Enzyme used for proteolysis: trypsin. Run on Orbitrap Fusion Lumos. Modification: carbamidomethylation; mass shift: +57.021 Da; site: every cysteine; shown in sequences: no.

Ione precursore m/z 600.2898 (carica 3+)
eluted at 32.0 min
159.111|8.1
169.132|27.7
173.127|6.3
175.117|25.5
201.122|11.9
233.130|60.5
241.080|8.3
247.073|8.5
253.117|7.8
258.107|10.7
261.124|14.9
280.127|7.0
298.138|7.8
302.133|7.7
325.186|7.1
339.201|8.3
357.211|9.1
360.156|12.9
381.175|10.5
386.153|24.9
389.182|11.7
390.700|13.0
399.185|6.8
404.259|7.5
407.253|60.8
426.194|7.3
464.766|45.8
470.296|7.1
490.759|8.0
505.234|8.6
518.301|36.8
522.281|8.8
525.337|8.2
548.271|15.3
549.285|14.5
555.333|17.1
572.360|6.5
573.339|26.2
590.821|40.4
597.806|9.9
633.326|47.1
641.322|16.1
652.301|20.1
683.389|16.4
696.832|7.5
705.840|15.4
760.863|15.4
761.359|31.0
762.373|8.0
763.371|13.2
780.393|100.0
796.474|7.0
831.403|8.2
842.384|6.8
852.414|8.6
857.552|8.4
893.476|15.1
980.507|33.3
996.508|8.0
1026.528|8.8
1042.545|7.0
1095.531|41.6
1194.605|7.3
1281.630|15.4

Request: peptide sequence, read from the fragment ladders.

For the precursor at m/z 600.2898 in charge state 3+, the neutral mass is 1797.848 Da.

y-ion ladder, read starting at the C-terminus, from H2O plus a proton (19.018):
y 404.259: +385.241 = a gap, not read here
y 518.301: +114.042 = N
y 633.326: +115.025 = D
y 780.393: +147.067 = F
y 893.476: +113.083 = L/I
y 980.507: +87.031 = S
y 1095.531: +115.024 = D
y 1194.605: +99.074 = V
y 1281.630: +87.025 = S
Interval from the last y ion to the full peptide (MH+): 517.22 = a gap, not read here

Stepping through the b ions from the N-terminus, beginning from a proton (1.007):
b2 261.124: +260.117 = a gap that may be L/I + M(+15.99), or P + Y (this step gives no order)
b3 389.182: +128.058 = Q

Between the cleavages of b 389.182 and y 1281.630, by the precursor mass: 129.05 = E

So far the sequence reads <260.117>QESVDSLFDN<385.241>, with masses in place of the unread parts. L stands for leucine or isoleucine, which have the same mass.

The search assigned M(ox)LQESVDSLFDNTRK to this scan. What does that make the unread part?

M(ox)L weighs 260.119, for the gap of 260.117.
TRK weighs 385.244, for the gap of 385.241.
The whole peptide comes to 1797.857 Da, against 1797.848 measured.

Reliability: 0.99
Annotated peaks: SL-CO internal 173.127; SL internal 201.122; a2 233.130; QE internal 258.107; b2 261.124; SVD internal 302.133; b3-CH4SO 325.186; b3 389.182; y6^2 390.700; y3 404.259; y8^2 490.759; y4 518.301; y9^2 548.271; y10^2 597.806; y5 633.326; y11^2 641.322; y12-H2O^2 696.832; y12^2 705.840; y13-H2O^2 760.863; y13-NH3^2 761.359; y6-NH3 763.371; y6 780.393; b8-CH4SO 842.384; y7 893.476; y8 980.507; y9 1095.531; y10 1194.605; y11 1281.630